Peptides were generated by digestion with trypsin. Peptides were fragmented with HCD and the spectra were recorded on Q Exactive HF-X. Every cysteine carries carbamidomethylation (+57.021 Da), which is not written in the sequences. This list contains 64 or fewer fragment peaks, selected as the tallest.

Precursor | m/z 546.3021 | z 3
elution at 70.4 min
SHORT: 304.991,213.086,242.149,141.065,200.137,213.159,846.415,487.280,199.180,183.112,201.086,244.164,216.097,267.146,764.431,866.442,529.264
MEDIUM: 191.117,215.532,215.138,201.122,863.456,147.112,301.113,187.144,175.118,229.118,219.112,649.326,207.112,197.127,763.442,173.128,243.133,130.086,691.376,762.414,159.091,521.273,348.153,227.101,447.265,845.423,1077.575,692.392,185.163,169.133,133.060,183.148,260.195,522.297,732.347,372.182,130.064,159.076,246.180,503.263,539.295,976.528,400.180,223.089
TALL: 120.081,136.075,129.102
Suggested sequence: FAEIVTLTLSDGSKR
Conf.: 0.99
Modifications: none
Chemical formula: C72H121N19O24
Monoisotopic mass: 1635.8832 Da
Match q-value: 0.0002
Observed mass: 1635.884 Da
Fragment matches: 175.118: y1; 447.265: y4; 649.326: y6; 762.414: y7; 863.456: y8; 976.528: y9; 1077.575: y10; 539.295: y10(2+); 219.112: b2; 348.153: b3; 846.415: y8-NH3; 191.117: a2; 120.081: imm. F